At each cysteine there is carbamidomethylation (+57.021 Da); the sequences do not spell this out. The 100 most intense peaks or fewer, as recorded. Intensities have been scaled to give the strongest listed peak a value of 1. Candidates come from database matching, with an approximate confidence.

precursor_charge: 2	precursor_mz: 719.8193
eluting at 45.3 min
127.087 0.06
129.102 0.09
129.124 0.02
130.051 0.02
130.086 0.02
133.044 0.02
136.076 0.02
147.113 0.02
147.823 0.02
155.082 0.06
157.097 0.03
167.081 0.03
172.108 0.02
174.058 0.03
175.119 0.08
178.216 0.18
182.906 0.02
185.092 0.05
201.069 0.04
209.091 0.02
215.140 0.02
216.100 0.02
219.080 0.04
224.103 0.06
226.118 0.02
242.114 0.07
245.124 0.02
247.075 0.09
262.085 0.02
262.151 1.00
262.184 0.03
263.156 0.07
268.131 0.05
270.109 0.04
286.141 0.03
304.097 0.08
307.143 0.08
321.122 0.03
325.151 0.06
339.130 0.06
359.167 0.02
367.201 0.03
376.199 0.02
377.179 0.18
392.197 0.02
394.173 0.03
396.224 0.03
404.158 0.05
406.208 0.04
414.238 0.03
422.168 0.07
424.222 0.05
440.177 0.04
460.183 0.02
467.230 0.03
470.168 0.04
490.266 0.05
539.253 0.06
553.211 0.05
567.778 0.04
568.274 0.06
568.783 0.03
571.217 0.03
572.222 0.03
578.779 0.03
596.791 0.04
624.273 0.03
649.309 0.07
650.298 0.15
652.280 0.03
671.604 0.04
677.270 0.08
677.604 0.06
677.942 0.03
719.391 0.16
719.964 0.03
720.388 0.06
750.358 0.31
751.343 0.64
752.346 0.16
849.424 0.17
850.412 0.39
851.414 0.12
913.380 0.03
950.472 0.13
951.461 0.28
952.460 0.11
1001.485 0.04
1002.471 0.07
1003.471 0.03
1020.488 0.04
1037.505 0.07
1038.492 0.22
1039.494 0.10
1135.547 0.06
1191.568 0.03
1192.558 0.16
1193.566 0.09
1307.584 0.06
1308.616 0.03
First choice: [Acetyl]-M[Oxidation]GENVVVSNM[Oxidation]ER
Conf.: highly likely
Mods: acetylation on the N-terminus, oxidation on M1 and oxidation on M10
Formula: C56H95N17O23S2
Mass error: +0.9 ppm
Explained intensity: 24%
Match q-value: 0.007
Neutral mass: 1437.624 Da
Order not shown by the fragments: M1-G2, E3-V5, S8-E11
Assignments: 175.12 -> y1; 219.08 -> a2; 247.08 -> b2; 571.22 -> b5-H2O; 596.79 -> y10²⁺; 652.28 -> y5; 751.34 -> y6; 752.35 -> y6 isotope; 850.41 -> y7; 851.41 -> y7 isotope; 1192.56 -> y10; 1193.57 -> y10 isotope
Probably mixed in: MDGPSTVTCINSR [z=2] - 262.15 -> y2; 304.10 -> b3; 649.31 -> y5; 750.36 -> y6; 849.42 -> y7; 950.47 -> y8; 1037.51 -> y9

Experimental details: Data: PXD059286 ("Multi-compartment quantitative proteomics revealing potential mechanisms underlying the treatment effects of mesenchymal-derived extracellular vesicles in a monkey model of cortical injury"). Material from Macaca mulatta was analysed. The sample: material: depleted plasma; health: cortical injury of primary motor cortex; time: 14 days after injury (before second infusion). Protease for the digest: trypsin. The spectra come from Orbitrap Fusion Lumos, and fragmentation was by HCD.